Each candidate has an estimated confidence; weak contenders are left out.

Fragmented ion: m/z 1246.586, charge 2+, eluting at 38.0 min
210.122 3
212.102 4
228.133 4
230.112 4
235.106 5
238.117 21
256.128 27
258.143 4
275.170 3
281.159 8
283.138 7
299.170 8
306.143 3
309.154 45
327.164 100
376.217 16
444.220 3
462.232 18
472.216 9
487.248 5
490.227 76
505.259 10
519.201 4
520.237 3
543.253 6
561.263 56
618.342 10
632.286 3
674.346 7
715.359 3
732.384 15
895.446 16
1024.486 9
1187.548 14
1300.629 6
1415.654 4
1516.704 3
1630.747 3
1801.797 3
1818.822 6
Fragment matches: TQ-18 internal at 212.102, a3 at 228.133, TQ internal at 230.112, AY internal at 235.106, b3-18 at 238.117, b3 at 256.128, y2-17 at 258.143, y2 at 275.170, a4 at 299.170, AYA internal at 306.143, b4-18 at 309.154, b4 at 327.164, y3 at 376.217, a5 at 462.232, b5-18 at 472.216, y4-18 at 487.248, b5 at 490.227, y4 at 505.259, EYNL internal at 520.237, b6-18 at 543.253, b6 at 561.263, y5 at 618.342, b7 at 674.346, y6-17 at 715.359, y6 at 732.384, y7 at 895.446, y8 at 1024.486, y9 at 1187.548, y10 at 1300.629, y11 at 1415.654, y12 at 1516.704, y13 at 1630.747, y15-17 at 1801.797, y15 at 1818.822
Assignment: [Delta:H(2)C(2)]-AGTAYAISTNTDIYEYNLETQK
Certainty: probable
Competing matches: n/a
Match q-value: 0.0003
From protein: Peptidase S9, prolyl oligopeptidase active site domain protein (Fjoh_0636, A5FM97)
Location: 192-213
Species: Flavobacterium johnsoniae
Residues whose order the peaks leave open: A1-T3, S8-T9, Q21-K22

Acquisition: Taxonomy: Flavobacterium johnsoniae UW101. The proteins were cleaved with trypsin. Mass spectrometer: Orbitrap Fusion Lumos.